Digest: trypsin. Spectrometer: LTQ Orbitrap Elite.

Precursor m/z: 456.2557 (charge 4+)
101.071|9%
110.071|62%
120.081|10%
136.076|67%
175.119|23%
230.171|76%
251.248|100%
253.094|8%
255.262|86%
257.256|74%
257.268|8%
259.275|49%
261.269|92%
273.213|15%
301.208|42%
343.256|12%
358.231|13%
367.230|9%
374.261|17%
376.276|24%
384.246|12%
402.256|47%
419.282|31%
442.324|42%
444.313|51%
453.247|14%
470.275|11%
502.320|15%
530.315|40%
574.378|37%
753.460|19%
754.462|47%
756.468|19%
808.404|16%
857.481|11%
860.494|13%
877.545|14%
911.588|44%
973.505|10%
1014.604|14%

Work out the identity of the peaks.
101.07	immonium Q
110.07	immonium H
120.08	immonium F
136.08	immonium Y
230.17	whole tag
273.21	a_1
301.21	b_1
374.26	a_2
376.28	y_1
384.25	b_2-H2O
402.26	b_2
502.32	a_3
530.32	b_3
574.38	y_3
808.40	b_5
877.55	y_5
1014.60	y_6

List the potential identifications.
- (tmt)-ATQYDHFRPTK(tmt)	0.99